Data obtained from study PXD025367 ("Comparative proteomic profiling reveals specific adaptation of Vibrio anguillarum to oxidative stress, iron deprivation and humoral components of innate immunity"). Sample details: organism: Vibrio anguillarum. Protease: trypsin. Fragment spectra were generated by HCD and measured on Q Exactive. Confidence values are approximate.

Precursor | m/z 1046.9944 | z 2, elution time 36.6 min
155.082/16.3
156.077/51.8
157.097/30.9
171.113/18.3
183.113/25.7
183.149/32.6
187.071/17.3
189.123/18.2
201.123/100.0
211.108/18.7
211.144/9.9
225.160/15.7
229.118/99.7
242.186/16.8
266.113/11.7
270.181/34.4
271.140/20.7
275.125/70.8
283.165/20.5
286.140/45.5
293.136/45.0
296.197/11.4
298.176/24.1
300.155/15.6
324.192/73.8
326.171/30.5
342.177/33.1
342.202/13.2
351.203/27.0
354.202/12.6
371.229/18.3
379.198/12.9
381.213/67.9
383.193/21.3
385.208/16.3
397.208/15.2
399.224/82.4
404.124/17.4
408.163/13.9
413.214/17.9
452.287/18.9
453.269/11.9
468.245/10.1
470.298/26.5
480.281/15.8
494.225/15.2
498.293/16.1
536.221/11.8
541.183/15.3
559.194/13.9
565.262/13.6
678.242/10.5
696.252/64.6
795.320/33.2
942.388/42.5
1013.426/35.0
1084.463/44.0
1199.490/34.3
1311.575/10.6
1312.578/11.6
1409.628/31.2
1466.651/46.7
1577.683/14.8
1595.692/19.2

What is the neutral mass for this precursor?
Taking the proton mass 1.00728 off the m/z and then multiplying by 2 gives 2091.974 Da.

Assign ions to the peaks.
y1 +H at 156.077 | y2 +H at 293.136 | y3 +D at 408.163 | y4 +Q at 536.221 | y5 +C(cam) at 696.252 | y6 +V at 795.320 | y7 +F at 942.388 | y8 +A at 1013.426 | y9 +A at 1084.463 | y10 +D at 1199.490 | y11 +I at 1312.578 | y12 +P at 1409.628 | y13 +G at 1466.651 | y14 +E at 1595.692 | b2 +EV at 229.118 | b3 +L at 342.202 | b4 +G at 399.224 | b5 +V at 498.293 | y2-H2O at 275.125 | y5-H2O at 678.242 | y14-H2O at 1577.683 | b2-H2O at 211.108 | b3-H2O at 324.192 | b4-H2O at 381.213 | b5-H2O at 480.281 | a2 at 201.123 | a4 at 371.229 | a5 at 470.298 | internal GP at 155.082 | internal GV at 157.097 | internal LG at 171.113 | internal PI-CO at 183.149 | internal EG at 187.071 | internal PI at 211.144 | internal VLG at 270.181 | internal GVE at 286.140 | internal IDA at 300.155 | internal PID at 326.171 | internal VEGP at 383.193 | internal EGPI at 397.208 | internal C(cam)QD at 404.124 | internal PIDAA at 468.245 | internal C(cam)QDH at 541.183

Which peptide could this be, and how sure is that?
EVLGVEGPIDAAFVC(cam)QDHH
Chance of being right: 99%
Alternatives: none

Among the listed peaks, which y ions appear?
y1, y2, y3, y4, y5, y6, y7, y8, y9, y10, y11, y12, y13 and y14.

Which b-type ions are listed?
b2, b3, b4 and b5.